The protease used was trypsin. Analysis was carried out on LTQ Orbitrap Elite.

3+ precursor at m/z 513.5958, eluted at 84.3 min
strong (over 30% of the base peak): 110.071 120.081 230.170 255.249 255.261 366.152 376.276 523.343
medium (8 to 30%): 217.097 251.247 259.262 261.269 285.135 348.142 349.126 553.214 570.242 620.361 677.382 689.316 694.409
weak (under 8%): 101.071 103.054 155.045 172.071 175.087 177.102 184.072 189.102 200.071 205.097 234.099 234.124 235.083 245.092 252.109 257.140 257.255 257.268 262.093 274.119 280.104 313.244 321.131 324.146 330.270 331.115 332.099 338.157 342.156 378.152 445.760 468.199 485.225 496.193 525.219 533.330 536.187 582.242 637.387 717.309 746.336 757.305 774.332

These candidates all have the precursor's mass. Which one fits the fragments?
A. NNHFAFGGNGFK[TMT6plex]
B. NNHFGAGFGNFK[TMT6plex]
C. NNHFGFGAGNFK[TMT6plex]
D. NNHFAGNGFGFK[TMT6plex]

Option C.

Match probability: 0.95
Competing matches: NHNFGFGAGNFK[TMT6plex] 0.05
Labelled peaks, taking the likeliest candidate: 110.071 [imm H] | 120.081 [imm F] | 172.071 [GN internal] | 177.102 [FG-CO internal] | 205.097 [FG internal] | 230.170 [cleaved tag] | 252.109 [NH internal] | 257.140 [HF-CO internal] | 285.135 [HF internal] | 338.157 [a3] | 342.156 [HFG internal] | 348.142 [b3-H2O] | 349.126 [b3-NH3] | 366.152 [b3] | 376.276 [y1] | 496.193 [b4-NH3] | 523.343 [y2] | 553.214 [b5-NH3] | 570.242 [b5] | 620.361 [y3-NH3] | 637.387 [y3] | 677.382 [y4-NH3] | 689.316 [a6] | 694.409 [y4] | 717.309 [b6] | 746.336 [a7] | 757.305 [b7-NH3] | 774.332 [b7]